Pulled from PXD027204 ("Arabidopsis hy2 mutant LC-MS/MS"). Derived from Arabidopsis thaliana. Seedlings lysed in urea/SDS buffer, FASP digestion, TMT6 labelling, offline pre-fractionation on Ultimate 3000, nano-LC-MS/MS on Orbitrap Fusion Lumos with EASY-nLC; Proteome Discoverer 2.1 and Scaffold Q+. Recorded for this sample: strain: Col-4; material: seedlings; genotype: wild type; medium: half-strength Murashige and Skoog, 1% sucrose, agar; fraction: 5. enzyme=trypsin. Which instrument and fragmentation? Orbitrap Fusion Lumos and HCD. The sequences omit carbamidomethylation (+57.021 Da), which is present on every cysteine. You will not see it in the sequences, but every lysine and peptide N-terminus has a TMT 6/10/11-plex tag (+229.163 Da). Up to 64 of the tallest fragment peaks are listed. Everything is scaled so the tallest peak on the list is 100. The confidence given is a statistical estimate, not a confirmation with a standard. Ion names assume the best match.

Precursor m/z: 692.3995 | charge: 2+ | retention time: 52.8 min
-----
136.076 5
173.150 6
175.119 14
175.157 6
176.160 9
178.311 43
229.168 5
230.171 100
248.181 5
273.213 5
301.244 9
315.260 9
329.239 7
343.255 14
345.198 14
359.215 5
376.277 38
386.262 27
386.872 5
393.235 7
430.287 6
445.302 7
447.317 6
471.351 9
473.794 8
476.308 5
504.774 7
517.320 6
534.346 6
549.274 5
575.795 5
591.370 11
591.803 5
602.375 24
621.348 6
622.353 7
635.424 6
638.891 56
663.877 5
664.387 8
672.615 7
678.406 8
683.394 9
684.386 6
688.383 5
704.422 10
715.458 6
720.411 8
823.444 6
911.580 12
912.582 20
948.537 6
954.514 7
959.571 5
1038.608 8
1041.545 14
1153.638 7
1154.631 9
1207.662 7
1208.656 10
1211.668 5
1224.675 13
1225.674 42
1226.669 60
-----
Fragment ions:
m/z 376.28: y1+
m/z 447.32: y2+
m/z 534.35: y3+
m/z 591.37: y4+
m/z 720.41: y5+
m/z 954.51: y7+
m/z 1041.55: y8+
m/z 343.26: b1+
m/z 430.29: b2+
m/z 517.32: b3+
m/z 664.39: b4+
m/z 315.26: a1+
m/z 683.39: parent-H2O++
m/z 230.17: whole tag
Sequence: ISSFEGSAK [0.99]
Modifications: only the fixed ones
Cleavages seen: 8 of 8
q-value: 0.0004